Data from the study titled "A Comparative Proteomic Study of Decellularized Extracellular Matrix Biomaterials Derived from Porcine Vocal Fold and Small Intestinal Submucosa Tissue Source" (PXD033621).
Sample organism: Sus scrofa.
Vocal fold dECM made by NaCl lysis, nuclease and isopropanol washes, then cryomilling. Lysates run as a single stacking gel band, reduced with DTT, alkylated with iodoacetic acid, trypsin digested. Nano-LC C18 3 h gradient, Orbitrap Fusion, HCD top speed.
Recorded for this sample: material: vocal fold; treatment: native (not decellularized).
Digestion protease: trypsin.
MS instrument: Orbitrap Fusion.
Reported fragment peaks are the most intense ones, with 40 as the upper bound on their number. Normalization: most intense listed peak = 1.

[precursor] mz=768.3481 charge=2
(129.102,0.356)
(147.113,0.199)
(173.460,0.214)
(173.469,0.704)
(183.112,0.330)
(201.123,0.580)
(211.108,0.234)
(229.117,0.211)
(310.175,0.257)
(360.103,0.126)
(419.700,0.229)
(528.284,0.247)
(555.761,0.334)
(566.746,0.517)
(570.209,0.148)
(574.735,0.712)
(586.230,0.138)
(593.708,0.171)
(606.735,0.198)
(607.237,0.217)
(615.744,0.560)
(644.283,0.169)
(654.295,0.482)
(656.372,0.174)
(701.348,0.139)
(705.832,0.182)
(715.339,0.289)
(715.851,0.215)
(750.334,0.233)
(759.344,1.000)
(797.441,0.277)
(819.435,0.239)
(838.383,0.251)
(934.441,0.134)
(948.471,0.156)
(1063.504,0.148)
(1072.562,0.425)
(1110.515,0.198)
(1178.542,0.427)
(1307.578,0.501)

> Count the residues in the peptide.
12 residues long.

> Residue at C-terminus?
Lysine (K).

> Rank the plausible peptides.
EVEDDEYKAFYK
Match probability: 99%

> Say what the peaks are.
129.102 -> y1-H2O, 147.113 -> y1, 201.123 -> a2, 211.108 -> b2-H2O, 229.117 -> b2, 310.175 -> y2, 360.103 -> EDD internal, 528.284 -> y4, 570.209 -> b5-H2O, 654.295 -> y10++, 656.372 -> y5, 759.344 -> precursor-H2O++, 819.435 -> y6, 948.471 -> y7, 1063.504 -> y8, 1178.542 -> y9, 1307.578 -> y10

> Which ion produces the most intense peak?
The ion observed at m/z 759.344 is precursor-H2O++. It represents the whole peptide after loss of water.